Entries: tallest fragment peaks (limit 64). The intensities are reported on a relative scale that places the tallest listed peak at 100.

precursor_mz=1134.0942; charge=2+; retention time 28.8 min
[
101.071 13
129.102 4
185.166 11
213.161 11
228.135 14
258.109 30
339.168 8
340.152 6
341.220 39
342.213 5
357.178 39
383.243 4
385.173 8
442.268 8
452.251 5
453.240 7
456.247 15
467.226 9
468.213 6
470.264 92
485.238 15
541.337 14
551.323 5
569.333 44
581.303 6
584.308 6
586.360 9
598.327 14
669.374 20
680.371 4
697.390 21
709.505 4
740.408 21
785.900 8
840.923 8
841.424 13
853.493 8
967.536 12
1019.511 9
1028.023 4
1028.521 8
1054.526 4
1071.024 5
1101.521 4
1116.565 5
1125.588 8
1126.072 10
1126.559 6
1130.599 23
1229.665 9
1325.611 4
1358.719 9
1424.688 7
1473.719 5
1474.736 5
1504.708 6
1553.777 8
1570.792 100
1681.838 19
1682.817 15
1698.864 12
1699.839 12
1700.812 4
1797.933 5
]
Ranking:
- IVQEVQPDEVYNLAAQSHVK (0.99)
Mods: none | Molecular formula: C100H159N27O33 | Mass error: +6.4 ppm | Protein match: GDP-mannose 4,6-dehydratase (gmd, Q72EX0) | Organism: Nitratidesulfovibrio vulgaris | Precursor neutral mass: 2266.174 Da | Order not fixed by the main ion series: I1-V2, P7-D8, H18-K20
Assignments: imm(Q) at 101.071 | y1-H2O+ at 129.102 | a2+ at 185.166 | b2+ at 213.161 | VQ internal at 228.135 | QE internal at 258.109 | VQE-H2O internal at 339.168 | b3+ at 341.220 | VQE internal at 357.178 | y3+ at 383.243 | a4+ at 442.268 | b4-H2O+ at 452.251 | b4-NH3+ at 453.240 | VQEV internal at 456.247 | b4+ at 470.264 | QEVQ internal at 485.238 | a5+ at 541.337 | b5-H2O+ at 551.323 | b5+ at 569.333 | y5-NH3+ at 581.303 | y5+ at 598.327 | y6+ at 669.374 | b6-NH3+ at 680.371 | b6+ at 697.390 | y7+ at 740.408 | y14++ at 785.900 | y15-H2O++ at 840.923 | y15-NH3++ at 841.424 | y8+ at 853.493 | y9+ at 967.536 | y18-NH3++ at 1019.511 | y18++ at 1028.023 | y18++ M+1 at 1028.521 | precursor-NH3++ at 1125.588 | y10+ at 1130.599 | y11+ at 1229.665 | y12+ at 1358.719 | y14-NH3+ at 1553.777 | y14+ at 1570.792 | y15-NH3+ at 1681.838 | y15+ at 1698.864 | b16+ at 1797.933

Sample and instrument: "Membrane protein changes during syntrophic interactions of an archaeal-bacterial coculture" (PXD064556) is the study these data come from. Species listed for the study: Nitratidesulfovibrio vulgaris str. Hildenborough and Methanococcus maripaludis S2. Conditions of this sample: material: whole cells; medium: CCMA medium, anaerobic, 37 °C; time: stationary phase. The proteins had been digested by trypsin. The instrument was Orbitrap Exploris 480, and the fragmentation method was HCD.